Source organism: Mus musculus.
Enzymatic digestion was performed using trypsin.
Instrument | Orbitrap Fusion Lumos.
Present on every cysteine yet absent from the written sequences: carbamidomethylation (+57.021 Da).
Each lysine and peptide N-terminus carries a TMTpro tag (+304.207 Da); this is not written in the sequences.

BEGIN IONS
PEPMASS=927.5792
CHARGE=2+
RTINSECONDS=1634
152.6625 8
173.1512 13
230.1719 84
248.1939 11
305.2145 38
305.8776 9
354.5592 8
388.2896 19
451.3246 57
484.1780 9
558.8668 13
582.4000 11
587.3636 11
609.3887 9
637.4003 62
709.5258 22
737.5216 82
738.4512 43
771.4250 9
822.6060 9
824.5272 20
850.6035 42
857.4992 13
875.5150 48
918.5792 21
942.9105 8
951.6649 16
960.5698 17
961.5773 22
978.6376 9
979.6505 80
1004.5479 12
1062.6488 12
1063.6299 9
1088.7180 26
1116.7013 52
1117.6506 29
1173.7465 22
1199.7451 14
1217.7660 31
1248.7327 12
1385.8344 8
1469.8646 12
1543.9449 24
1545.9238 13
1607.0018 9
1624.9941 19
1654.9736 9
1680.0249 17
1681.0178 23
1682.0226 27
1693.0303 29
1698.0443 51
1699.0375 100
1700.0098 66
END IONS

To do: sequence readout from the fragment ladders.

The 2+ precursor at m/z 927.5792 corresponds to a neutral mass of 1853.144 Da.

Reading the y ions from the C-terminus, with water plus a proton (19.018) as the start:
y1 451.3246: +432.3068 = K(+304.21)
y2 637.4003: +186.0757 = W
y3 738.4512: +101.0509 = T
y4 875.5150: +137.0638 = H
y5 1004.5479: +129.0329 = E
y6 1117.6506: +113.1027 = L/I
Delta (MH+ - last y): 736.50 = K(+304.21) with the terminal +304.21

b ladder as read from the N-terminus, with a proton (1.007) as the base:
b1 737.5216: +736.5143 = K(+304.21) with the terminal +304.21
b2 850.6035: +113.0819 = L/I
b3 979.6505: +129.0470 = E
b4 1116.7013: +137.0508 = H
b5 1217.7660: +101.0647 = T
Last b ion to whole peptide (MH+, less water): 618.37 = a mass that would fit K(+304.21) + W

It matches KLEHTWK, which is 1853.134 Da by calculation. The steps do not tell L from I, so the letters chosen there are not shown by the ladders.

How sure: 99%
Ions assigned: [(737.5216, "b1"), (979.6505, "b3"), (637.4003, "y2"), (451.3246, "y1"), (1116.7013, "b4"), (875.5150, "y4"), (738.4512, "y3"), (850.6035, "b2"), (305.2145, "cleaved tag"), (1217.7660, "b5"), (1117.6506, "y6"), (1088.7180, "a4"), (709.5258, "a1"), (918.5792, "p-H2O^2"), (951.6649, "a3"), (1199.7451, "b5-H2O"), (857.4992, "y4-H2O"), (558.8668, "b4^2"), (1004.5479, "y5"), (822.6060, "a2"), (609.3887, "b5^2"), (1385.8344, "b6-H2O")]